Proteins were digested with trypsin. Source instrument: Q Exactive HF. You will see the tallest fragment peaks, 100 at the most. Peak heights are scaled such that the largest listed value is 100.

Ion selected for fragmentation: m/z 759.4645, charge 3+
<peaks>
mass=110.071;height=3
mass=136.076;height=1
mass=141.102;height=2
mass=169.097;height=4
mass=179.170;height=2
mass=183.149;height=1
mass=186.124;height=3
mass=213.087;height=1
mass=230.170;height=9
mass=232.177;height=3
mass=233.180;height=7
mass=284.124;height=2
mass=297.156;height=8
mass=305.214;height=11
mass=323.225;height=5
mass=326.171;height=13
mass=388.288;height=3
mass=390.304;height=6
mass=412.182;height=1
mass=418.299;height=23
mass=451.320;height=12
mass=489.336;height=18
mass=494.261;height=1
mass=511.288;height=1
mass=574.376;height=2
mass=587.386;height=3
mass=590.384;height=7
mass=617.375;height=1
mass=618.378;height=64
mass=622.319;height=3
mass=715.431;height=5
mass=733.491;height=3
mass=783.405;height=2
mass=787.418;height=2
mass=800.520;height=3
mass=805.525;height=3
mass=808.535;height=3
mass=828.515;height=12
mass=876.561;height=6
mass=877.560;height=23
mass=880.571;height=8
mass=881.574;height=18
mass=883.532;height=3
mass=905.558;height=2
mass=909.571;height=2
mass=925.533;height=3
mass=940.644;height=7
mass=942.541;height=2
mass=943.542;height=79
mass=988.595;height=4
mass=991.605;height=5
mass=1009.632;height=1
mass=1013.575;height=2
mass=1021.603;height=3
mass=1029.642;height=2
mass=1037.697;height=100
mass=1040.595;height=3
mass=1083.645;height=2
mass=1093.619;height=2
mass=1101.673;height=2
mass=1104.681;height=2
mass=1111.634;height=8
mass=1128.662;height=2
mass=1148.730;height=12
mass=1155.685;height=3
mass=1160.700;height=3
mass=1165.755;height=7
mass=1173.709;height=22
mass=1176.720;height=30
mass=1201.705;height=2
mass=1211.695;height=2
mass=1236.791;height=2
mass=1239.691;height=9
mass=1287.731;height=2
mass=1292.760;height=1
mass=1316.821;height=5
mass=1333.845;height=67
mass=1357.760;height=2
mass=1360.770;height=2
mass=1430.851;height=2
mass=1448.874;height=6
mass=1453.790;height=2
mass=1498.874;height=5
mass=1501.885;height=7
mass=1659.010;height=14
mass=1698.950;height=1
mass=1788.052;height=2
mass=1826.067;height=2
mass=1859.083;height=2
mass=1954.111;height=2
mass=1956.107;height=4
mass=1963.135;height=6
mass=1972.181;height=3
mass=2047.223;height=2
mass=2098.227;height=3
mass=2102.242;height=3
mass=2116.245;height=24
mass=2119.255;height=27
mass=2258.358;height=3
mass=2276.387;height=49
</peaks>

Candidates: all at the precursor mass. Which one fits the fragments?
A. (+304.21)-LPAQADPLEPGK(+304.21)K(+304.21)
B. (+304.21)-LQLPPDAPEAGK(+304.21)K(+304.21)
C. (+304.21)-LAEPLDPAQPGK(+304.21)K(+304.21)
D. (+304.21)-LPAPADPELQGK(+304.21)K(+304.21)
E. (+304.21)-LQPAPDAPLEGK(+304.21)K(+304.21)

Candidate C. b and y ions matched: 7 for A, 5 for B, 20 for C, 5 for D and 5 for E.

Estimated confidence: 0.99
Matched peaks: y4 at 1037.697, b6 at 943.542, y7 at 1333.845, b3 at 618.378, p at 2276.387, b1 at 418.299, b2 at 489.336, y10 at 1659.010, internal-PLD at 326.171, y5-NH3 at 1148.730, b5 at 828.515, y1 at 451.320, cleaved tag at 305.214, b9 at 1239.691, b8 at 1111.634, internal-PAQ at 297.156, a3 at 590.384, y3 at 940.644, y5 at 1165.755, a1 at 390.304, y8 at 1448.874, b4 at 715.431, y7-NH3 at 1316.821, internal-PA at 169.097, a5 at 800.520, internal-PLDPAQ at 622.319, b6-H2O at 925.533, internal-PAQPGK(+304.21) at 883.532, internal-PGK(+304.21) at 587.386, b7 at 1040.595, b12 at 1826.067, internal-PA-CO at 141.102, y12 at 1859.083, y6 at 1236.791, y8-H2O at 1430.851, internal-DPA at 284.124, y11 at 1788.052, b8-H2O at 1093.619, a9 at 1211.695, internal-DPAQ at 412.182, internal-DP at 213.087, internal-PLDPA at 494.261